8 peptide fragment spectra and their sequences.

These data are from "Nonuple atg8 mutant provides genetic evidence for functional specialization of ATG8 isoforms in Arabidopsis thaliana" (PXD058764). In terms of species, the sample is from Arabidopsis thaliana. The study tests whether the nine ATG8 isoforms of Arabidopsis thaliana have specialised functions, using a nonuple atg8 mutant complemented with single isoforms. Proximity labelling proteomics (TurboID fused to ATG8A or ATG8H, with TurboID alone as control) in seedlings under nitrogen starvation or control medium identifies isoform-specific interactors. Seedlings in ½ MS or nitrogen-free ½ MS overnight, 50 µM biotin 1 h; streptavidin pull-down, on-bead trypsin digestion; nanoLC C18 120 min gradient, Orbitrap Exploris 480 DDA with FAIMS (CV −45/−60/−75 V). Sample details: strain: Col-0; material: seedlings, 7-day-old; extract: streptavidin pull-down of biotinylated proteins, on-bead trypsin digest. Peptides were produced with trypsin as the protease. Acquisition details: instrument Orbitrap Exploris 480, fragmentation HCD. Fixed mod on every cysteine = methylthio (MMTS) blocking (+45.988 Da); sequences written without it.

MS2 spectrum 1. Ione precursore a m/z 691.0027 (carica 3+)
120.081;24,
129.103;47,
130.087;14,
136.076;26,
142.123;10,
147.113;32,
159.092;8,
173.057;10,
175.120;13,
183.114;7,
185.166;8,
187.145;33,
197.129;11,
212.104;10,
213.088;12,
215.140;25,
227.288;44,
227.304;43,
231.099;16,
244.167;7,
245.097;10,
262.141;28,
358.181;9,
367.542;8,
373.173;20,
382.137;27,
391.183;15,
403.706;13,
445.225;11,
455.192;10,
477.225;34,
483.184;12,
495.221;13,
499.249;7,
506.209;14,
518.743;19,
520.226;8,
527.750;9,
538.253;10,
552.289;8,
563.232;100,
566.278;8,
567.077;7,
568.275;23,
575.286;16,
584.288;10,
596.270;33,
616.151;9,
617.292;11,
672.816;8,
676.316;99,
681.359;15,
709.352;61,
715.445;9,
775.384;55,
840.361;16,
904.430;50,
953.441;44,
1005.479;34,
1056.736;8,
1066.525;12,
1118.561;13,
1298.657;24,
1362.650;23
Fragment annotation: {"129.103": "y1-H2O", "130.087": "y1-NH3", "147.113": "y1", "173.057": "internal GD", "187.145": "a2", "197.129": "b2-H2O", "213.088": "internal TE-H2O", "215.140": "b2", "231.099": "internal TE", "245.097": "y4-NH3++", "262.141": "y2", "358.181": "internal IPM(ox)", "373.173": "y3-H2O", "382.137": "internal EDH", "391.183": "y3", "403.706": "b7++", "477.225": "b8++", "483.184": "internal TEDH", "495.221": "internal EDHI", "506.209": "y4", "563.232": "y5", "568.275": "a5", "575.286": "b10-H2O++", "584.288": "b10++", "596.270": "b5", "672.816": "y12-H2O++", "676.316": "y6", "681.359": "a6", "709.352": "b6", "775.384": "y7", "904.430": "y8", "953.441": "b8", "1005.479": "y9", "1066.525": "b9", "1118.561": "y10", "1298.657": "y12-CH4SO", "1362.650": "y12"}
Leading candidate: LTEDHIPM(ox)LTEVLGDEDK (almost certain, 99%)

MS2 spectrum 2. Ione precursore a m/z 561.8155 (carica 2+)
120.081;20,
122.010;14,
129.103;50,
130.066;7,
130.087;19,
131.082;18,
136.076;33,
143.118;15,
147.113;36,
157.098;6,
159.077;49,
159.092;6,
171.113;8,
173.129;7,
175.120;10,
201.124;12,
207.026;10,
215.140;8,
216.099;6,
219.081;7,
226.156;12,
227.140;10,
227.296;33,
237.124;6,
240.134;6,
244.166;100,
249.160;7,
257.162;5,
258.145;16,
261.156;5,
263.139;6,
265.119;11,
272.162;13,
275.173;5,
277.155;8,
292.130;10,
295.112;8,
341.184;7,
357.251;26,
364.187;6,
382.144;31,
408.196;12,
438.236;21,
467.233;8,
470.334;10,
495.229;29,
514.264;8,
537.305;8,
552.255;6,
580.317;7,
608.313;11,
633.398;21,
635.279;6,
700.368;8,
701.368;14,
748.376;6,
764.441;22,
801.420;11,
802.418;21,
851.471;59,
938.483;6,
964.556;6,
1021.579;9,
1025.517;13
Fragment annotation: {"129.103": "y1-H2O", "130.087": "y1-NH3", "131.082": "a2", "136.076": "imm. Y", "143.118": "internal GL-CO", "147.113": "y1", "159.077": "b2", "171.113": "internal GL", "173.129": "internal LS-CO", "201.124": "internal LS", "219.081": "internal SM", "226.156": "y2-H2O", "227.140": "y2-NH3", "240.134": "internal GLS-H2O", "244.166": "y2", "249.160": "internal YI-CO", "258.145": "internal GLS", "272.162": "b3", "277.155": "internal YI", "295.112": "internal MY", "341.184": "b4-H2O", "357.251": "y3", "382.144": "internal SMY", "408.196": "internal MYI", "470.334": "y4", "495.229": "internal LSMY", "633.398": "y5", "748.376": "b7-H2O", "764.441": "y6", "851.471": "y7", "964.556": "y8", "1021.579": "y9"}
Leading candidate: TGLSMYILPK (almost certain, 99%)

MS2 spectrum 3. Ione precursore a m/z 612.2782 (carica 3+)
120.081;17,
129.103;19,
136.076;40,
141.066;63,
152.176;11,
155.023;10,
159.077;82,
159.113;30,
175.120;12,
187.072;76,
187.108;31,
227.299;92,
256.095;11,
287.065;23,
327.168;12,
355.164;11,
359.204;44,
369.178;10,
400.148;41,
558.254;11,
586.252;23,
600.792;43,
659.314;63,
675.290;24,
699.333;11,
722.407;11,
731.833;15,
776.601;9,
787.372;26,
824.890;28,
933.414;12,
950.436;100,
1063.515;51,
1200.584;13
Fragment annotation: {"136.076": "imm. Y", "159.077": "a2", "159.113": "internal SV-CO", "175.120": "y1", "187.072": "b2", "187.108": "internal SV", "256.095": "b3-H2O", "287.065": "internal CH", "355.164": "b4-H2O", "359.204": "y3", "400.148": "internal LCH", "600.792": "y10++", "659.314": "y6", "675.290": "y11++", "731.833": "y12++", "787.372": "y7", "824.890": "y14++", "933.414": "y8-NH3", "950.436": "y8", "1063.515": "y9", "1200.584": "y10"}
Leading candidate: GESVLCHIYQGNEPSR (almost certain, 99%)

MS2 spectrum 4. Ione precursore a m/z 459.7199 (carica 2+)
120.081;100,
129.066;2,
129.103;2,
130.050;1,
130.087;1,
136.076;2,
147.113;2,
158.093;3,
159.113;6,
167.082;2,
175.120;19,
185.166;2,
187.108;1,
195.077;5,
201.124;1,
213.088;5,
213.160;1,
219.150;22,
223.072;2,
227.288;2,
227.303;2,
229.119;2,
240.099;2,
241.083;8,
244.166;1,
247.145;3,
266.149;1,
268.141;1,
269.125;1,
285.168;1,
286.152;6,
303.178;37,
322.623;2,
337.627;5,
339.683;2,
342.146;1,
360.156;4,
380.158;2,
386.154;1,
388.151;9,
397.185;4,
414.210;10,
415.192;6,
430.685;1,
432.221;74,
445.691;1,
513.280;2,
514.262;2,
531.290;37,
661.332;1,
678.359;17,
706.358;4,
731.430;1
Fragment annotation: {"120.081": "imm. F", "158.093": "y1-NH3", "175.120": "y1", "201.124": "internal VE-CO", "213.088": "a2", "219.150": "internal FV-CO", "223.072": "b2-H2O", "229.119": "internal VE", "241.083": "b2", "247.145": "internal FV", "266.149": "y4++", "285.168": "y2-H2O", "286.152": "y2-NH3", "303.178": "y2", "339.683": "y5++", "360.156": "a3", "388.151": "b3", "414.210": "y3-H2O", "415.192": "y3-NH3", "432.221": "y3", "513.280": "y4-H2O", "514.262": "y4-NH3", "531.290": "y4", "661.332": "y5-NH3", "678.359": "y5"}
Leading candidate: (pyro)-QEFVEQR (almost certain, 99%)

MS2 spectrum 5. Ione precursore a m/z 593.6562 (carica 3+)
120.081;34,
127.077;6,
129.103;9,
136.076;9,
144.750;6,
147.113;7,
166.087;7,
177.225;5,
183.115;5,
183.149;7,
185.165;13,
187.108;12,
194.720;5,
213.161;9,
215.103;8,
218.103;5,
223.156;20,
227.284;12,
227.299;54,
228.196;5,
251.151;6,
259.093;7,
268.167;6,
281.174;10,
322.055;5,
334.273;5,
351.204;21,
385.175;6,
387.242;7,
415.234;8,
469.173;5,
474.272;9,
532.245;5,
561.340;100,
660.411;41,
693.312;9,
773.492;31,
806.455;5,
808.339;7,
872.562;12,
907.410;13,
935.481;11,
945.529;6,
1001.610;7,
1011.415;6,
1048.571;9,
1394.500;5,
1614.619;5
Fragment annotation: {"120.081": "imm. F", "129.103": "y1-H2O", "147.113": "y1", "185.165": "internal VL-CO", "187.108": "a2", "213.161": "internal VL", "215.103": "b2", "259.093": "internal EE", "268.167": "internal PIG", "281.174": "y5++", "351.204": "y3", "415.234": "internal PIGF", "561.340": "y5", "660.411": "y6", "773.492": "y7", "872.562": "y8", "907.410": "b8", "1001.610": "y9"}
Leading candidate: VDVSTFEEVLVPIGFK (almost certain, 99%)

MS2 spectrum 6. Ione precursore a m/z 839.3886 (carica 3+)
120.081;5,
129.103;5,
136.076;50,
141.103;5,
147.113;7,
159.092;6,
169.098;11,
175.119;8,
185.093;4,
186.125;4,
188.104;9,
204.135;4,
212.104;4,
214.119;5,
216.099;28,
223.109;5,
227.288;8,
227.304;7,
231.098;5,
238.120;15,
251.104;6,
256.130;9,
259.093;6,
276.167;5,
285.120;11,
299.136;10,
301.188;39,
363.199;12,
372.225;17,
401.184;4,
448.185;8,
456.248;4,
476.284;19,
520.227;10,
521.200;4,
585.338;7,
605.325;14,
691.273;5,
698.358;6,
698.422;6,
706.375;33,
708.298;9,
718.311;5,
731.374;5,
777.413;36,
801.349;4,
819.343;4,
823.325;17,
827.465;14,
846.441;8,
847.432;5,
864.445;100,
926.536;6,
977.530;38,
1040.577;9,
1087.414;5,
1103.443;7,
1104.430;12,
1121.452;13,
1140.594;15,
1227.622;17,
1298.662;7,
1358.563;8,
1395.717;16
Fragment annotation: {"136.076": "imm. Y", "141.103": "internal PA-CO", "169.098": "internal PA", "175.119": "y1", "185.093": "internal SP", "188.104": "a2", "212.104": "internal PN", "216.099": "b2", "223.109": "internal SY-CO", "231.098": "internal TE", "238.120": "internal SPA-H2O", "251.104": "internal SY", "256.130": "internal SPA", "276.167": "y2", "285.120": "b3-H2O", "299.136": "internal PNS", "363.199": "y3", "448.185": "b4-H2O", "476.284": "y4", "521.200": "internal YNQD", "605.325": "y5", "691.273": "b6-NH3", "698.358": "y13++", "706.375": "y6", "708.298": "b6", "777.413": "y7", "823.325": "b7", "846.441": "y8-H2O", "847.432": "y16++", "864.445": "y8", "977.530": "y9", "1103.443": "b10-H2O", "1104.430": "b10-NH3", "1121.452": "b10", "1140.594": "y10", "1227.622": "y11", "1298.662": "y12", "1358.563": "b13-H2O", "1395.717": "y13"}
Leading candidate: NTSYNQDPNSPASYLSATELSTR (almost certain, 99%)

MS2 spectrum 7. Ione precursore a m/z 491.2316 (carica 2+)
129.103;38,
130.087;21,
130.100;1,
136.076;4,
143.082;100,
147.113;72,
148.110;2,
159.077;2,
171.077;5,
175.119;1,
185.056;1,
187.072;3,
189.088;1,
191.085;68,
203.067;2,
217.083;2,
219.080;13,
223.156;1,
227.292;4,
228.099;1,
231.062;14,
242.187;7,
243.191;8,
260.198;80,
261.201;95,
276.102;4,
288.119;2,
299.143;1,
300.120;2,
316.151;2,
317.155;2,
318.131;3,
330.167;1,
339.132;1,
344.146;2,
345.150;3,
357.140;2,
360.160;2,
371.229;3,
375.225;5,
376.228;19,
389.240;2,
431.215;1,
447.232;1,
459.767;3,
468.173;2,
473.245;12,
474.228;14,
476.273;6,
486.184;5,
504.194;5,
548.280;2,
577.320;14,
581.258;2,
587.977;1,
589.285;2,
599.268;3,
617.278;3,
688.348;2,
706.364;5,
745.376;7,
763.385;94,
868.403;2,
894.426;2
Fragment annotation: {"129.103": "y1-H2O", "130.087": "y1-NH3", "147.113": "y1", "159.077": "internal GE-CO", "171.077": "internal TS-H2O", "187.072": "internal GE", "189.088": "internal TS", "191.085": "a2", "217.083": "internal SE", "219.080": "b2", "242.187": "y2-H2O", "260.198": "y2", "276.102": "b3", "288.119": "internal GET", "300.120": "internal ETS-H2O", "318.131": "internal ETS", "330.167": "internal SEL", "371.229": "y3-H2O", "389.240": "y3", "431.215": "internal TSEL", "476.273": "y4", "577.320": "y5", "688.348": "y6-H2O", "706.364": "y6", "745.376": "y7-H2O", "763.385": "y7", "894.426": "y8"}
Leading candidate: SMGETSELK (almost certain, 99%)

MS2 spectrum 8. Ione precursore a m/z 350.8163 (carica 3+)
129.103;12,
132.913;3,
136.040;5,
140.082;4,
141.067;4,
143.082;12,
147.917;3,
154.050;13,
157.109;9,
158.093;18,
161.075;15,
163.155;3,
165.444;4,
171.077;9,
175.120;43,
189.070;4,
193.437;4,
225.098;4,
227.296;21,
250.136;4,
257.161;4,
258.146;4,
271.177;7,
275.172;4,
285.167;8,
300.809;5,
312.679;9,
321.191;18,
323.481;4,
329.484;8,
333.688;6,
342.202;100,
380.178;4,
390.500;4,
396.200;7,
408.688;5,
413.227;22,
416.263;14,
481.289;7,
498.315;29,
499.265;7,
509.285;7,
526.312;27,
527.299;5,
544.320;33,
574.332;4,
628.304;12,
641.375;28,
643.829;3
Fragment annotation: {"129.103": "y1-H2O", "171.077": "b2-CH4SO", "250.136": "y4++", "257.161": "y2-H2O", "258.146": "y2-NH3", "275.172": "y2", "329.484": "prec-CH4SO+++", "380.178": "y6++", "408.688": "y7++", "499.265": "y4", "628.304": "y5"}
Leading candidate: SM(ox)GMESHQK (highly likely, 85%); or something else (less likely, 15%)